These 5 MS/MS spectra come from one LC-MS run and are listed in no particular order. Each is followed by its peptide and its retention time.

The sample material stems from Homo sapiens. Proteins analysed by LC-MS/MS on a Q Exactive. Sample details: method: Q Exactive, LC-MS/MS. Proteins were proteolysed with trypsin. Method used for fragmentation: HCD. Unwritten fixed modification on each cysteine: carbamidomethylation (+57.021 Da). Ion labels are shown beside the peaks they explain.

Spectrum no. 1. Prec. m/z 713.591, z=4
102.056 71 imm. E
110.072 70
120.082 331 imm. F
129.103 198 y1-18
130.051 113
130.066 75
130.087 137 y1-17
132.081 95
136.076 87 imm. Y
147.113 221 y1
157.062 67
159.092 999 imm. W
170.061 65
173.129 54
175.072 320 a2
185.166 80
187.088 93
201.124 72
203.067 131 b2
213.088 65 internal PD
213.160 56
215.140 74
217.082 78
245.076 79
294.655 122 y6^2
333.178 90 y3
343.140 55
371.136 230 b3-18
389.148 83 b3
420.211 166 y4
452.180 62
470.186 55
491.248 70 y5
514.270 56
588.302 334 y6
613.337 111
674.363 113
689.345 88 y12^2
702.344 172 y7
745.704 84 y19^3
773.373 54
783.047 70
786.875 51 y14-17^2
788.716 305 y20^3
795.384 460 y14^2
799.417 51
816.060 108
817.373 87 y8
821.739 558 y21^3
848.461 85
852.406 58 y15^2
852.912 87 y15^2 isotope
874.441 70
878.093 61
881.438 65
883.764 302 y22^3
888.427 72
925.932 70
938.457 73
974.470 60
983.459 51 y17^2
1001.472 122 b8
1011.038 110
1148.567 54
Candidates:
#1 DSWVERLDFNPDRYLQDNPASGEK | 0.99
RT (min): 172.8

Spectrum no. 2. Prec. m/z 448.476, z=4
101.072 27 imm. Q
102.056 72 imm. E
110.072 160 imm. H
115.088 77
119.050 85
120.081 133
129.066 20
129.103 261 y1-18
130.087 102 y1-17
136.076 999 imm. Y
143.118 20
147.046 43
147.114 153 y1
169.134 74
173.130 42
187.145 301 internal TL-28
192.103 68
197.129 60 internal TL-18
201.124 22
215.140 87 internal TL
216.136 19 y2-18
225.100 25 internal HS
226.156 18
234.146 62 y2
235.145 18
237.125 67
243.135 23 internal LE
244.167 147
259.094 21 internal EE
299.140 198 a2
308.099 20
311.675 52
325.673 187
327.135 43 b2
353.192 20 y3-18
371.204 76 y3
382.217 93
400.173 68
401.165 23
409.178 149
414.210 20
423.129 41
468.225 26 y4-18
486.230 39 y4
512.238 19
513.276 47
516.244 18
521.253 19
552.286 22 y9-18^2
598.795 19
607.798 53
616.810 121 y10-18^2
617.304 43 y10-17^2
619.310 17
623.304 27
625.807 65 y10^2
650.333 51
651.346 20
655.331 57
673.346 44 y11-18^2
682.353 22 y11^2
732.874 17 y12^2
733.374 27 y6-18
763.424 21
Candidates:
#1 YYTLEEIQKHN(+0.98)HSK | 0.95
RT (min): 66.1

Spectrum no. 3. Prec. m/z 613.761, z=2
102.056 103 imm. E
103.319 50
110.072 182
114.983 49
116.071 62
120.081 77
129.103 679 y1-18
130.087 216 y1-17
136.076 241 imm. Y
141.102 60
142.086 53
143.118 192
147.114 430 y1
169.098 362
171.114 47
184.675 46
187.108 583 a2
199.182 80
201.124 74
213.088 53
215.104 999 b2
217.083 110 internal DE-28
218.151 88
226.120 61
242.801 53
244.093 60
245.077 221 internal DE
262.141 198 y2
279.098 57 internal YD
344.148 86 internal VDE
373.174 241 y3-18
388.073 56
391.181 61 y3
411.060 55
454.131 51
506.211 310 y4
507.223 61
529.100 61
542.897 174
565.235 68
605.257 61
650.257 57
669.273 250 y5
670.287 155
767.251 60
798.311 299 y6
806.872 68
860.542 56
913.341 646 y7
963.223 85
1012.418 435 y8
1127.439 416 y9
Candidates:
#1 VDVDEYDEN(+0.98)K | 0.99
RT (min): 54.0

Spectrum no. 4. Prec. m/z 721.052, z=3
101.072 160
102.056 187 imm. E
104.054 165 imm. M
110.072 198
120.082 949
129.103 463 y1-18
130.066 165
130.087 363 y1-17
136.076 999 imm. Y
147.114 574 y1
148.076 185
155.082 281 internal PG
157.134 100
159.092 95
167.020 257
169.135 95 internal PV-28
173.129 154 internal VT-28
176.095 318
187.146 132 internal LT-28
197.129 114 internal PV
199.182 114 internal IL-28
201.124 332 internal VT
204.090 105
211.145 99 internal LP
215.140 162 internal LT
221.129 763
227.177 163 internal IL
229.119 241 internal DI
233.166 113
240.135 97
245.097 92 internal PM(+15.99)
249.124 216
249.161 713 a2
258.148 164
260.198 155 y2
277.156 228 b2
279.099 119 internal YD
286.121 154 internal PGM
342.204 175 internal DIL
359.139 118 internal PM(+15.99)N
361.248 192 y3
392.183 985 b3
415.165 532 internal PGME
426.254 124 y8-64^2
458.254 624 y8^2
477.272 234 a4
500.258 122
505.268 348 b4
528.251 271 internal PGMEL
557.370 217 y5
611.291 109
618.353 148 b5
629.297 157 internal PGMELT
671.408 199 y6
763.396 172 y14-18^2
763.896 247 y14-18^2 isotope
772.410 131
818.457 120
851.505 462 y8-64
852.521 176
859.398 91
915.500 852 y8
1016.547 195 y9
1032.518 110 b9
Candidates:
#1 LYDILPGMELTPM(+15.99)NPVTLK | 0.99
RT (min): 203.1

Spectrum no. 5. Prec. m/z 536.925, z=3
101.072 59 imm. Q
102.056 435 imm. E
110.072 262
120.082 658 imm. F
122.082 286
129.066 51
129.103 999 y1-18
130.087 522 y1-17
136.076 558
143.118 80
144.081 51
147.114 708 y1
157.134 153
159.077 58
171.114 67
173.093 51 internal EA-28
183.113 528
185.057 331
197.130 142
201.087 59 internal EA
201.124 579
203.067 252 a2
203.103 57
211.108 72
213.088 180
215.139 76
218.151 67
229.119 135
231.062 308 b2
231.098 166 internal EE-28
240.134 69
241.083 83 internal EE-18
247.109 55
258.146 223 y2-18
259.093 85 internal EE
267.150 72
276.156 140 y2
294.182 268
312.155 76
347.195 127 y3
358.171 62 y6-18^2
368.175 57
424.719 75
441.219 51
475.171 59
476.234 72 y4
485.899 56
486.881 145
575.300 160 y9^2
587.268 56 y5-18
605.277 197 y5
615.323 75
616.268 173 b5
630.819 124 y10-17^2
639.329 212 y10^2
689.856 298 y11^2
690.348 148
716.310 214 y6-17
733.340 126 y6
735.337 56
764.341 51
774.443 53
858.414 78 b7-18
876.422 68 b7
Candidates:
#1 DN(+0.98)TQRFLQEEAEK | 0.99
RT (min): 80.0